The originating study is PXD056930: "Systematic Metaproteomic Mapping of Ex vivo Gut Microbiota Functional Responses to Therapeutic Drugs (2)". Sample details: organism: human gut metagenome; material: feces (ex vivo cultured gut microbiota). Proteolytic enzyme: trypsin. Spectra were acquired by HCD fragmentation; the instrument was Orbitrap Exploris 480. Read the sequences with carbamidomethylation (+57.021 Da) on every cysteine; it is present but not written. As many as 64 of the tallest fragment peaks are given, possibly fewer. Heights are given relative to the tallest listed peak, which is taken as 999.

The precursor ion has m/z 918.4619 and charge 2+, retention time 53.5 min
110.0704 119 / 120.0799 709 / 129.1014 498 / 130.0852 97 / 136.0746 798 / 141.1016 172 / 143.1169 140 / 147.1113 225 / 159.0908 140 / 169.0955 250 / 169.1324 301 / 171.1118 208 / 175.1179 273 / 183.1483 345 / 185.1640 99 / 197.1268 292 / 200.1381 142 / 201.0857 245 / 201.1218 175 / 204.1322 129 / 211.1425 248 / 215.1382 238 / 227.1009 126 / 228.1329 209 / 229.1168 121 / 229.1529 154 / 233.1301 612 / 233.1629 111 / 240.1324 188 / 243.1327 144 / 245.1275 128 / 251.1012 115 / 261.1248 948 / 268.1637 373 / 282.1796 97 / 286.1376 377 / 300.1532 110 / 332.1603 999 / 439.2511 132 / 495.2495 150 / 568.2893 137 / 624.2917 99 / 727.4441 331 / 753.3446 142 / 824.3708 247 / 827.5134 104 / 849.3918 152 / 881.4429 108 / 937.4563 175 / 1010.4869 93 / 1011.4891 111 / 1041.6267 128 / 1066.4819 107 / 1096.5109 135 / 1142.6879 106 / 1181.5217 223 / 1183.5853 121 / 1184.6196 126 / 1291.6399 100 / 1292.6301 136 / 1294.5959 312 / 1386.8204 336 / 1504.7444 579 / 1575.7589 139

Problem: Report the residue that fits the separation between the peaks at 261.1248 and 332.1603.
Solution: Gap 71.0355: alanine (A), residue mass 71.0371.

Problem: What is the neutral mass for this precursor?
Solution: The expression (m/z − 1.00728) × 2 evaluates to 1834.909 Da.

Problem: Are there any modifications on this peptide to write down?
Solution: Yes. To be listed: oxidation on M1.

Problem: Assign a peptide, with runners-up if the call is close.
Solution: M[+15.9949]IAPILDEIAEEYQGK
Certainty: secure
Next best: none

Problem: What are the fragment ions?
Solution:
- 129.1014: y1-H2O
- 130.0852: y1-NH3
- 136.0746: imm. Y
- 147.1113: y1
- 197.1268: b2-CH4SO
- 204.1322: y2
- 233.1301: a2
- 261.1248: b2
- 268.1637: b3-CH4SO
- 282.1796: internal-IAP
- 332.1603: b3
- 439.2511: internal-PILD
- 495.2495: y4
- 568.2893: internal-PILDE
- 624.2917: y5
- 753.3446: y6
- 824.3708: y7
- 881.4429: b8-H2O
- 937.4563: y8
- 1066.4819: y9
- 1181.5217: y10
- 1294.5959: y11
- 1504.7444: y13
- 1575.7589: y14

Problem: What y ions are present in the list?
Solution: y1, y2, y4, y5, y6, y7, y8, y9, y10, y11, y13 and y14.